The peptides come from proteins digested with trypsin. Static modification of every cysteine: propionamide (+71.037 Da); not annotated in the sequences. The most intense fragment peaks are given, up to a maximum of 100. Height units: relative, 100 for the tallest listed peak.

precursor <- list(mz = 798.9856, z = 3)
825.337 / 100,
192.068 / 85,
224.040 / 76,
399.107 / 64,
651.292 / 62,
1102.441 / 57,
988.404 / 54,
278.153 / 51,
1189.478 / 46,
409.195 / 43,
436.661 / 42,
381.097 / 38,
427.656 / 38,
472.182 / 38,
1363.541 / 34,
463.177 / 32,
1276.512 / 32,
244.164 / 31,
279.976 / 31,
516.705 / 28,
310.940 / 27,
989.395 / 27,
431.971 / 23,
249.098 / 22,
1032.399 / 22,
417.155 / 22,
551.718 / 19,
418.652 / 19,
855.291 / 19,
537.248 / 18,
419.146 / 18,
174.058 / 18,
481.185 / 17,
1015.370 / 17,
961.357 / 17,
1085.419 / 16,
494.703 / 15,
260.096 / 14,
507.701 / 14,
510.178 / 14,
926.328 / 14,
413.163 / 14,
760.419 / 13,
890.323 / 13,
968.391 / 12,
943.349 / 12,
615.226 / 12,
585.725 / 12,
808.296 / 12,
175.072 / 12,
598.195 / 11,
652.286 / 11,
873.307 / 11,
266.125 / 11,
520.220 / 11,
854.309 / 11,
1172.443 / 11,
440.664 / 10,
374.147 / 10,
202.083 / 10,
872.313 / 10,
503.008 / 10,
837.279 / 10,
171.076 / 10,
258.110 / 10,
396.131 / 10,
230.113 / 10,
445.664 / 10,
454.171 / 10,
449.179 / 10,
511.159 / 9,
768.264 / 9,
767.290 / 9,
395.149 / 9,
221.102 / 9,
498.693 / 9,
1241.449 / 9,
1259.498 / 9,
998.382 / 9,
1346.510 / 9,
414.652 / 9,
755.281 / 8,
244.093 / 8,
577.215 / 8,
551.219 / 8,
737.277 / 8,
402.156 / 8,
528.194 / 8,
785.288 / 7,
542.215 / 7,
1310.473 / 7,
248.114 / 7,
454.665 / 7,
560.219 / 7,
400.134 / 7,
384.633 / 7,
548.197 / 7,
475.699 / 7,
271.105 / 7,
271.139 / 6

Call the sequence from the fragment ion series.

Since the precursor at m/z 798.9856 has charge 3+, its neutral mass is 2393.935 Da.

y series from the C-terminal end, starting value H2O + H+ (19.018):
y2 278.153: +259.135 = maybe K + M; order not shown
y3 409.195: +131.042 = M
y4 537.248: +128.053 = Q
y5 651.292: +114.044 = N
y6 825.337: +174.045 = C(+71.04)
y7 988.404: +163.067 = Y
y8 1102.441: +114.037 = N
y9 1189.478: +87.037 = S
y10 1276.512: +87.034 = S
y11 1363.541: +87.029 = S
Spacing between the final y ion and MH+: 1031.40 = an unread stretch

Beginning at a proton (1.007), read the b ions from the N-terminus:
b2 266.125: +265.118 = maybe H + Q; order not shown
b3 413.163: +147.038 = M(+15.99)
b4 528.194: +115.031 = D
b5 615.226: +87.032 = S
b 890.323: +275.097 = maybe C(+71.04) + T, or M(+15.99) + Q; order not shown
b 961.357: +71.034 = A
b 1032.399: +71.042 = A

Reading, N- to C-terminus: [265.118]M[Oxidation]DS[275.097]AASSSNYCNQM[259.135] (unresolved stretches are given as masses).

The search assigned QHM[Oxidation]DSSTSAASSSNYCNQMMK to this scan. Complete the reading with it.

- QH: calculated 265.117, observed 265.118
- STS: calculated 275.112, observed 275.097
- MK: calculated 259.135, observed 259.135
Peptide mass: 2393.934 Da (calculated).

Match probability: 0.99
Peak annotations: 278.153 [y2]; 409.195 [y3]; 537.248 [y4]; 651.292 [y5]; 825.337 [y6]; 988.404 [y7]; 494.703 [y7²⁺]; 1102.441 [y8]; 551.718 [y8²⁺]; 1189.478 [y9]; 1276.512 [y10]; 1363.541 [y11]; 266.125 [b2]; 413.163 [b3]; 528.194 [b4]; 615.226 [b5]; 402.156 [b7²⁺]; 890.323 [b8]; 445.664 [b8²⁺]; 961.357 [b9]; 481.185 [b9²⁺]; 1032.399 [b10]; 516.705 [b10²⁺]; 560.219 [b11²⁺]; 520.220 [y4-NH3]; 1085.419 [y8-NH3]; 1172.443 [y9-NH3]; 1259.498 [y10-NH3]; 1346.510 [y11-NH3]; 248.114 [b2-H2O]; 249.098 [b2-NH3]; 395.149 [b3-H2O]; 396.131 [b3-NH3]; 510.178 [b4-H2O]; 511.159 [b4-NH3]; 598.195 [b5-NH3]; 785.288 [b7-H2O]; 872.313 [b8-H2O]; 873.307 [b8-NH3]; 436.661 [b8-H2O²⁺]; 943.349 [b9-H2O]; 472.182 [b9-H2O²⁺]; 1015.370 [b10-NH3]; 507.701 [b10-H2O²⁺]; 551.219 [b11-H2O²⁺]; 175.072 [internal SS]; 202.083 [internal SN]; 230.113 [internal SAA]; 374.147 [internal NQM]; 417.155 [internal CNQ]; 548.197 [internal CNQM]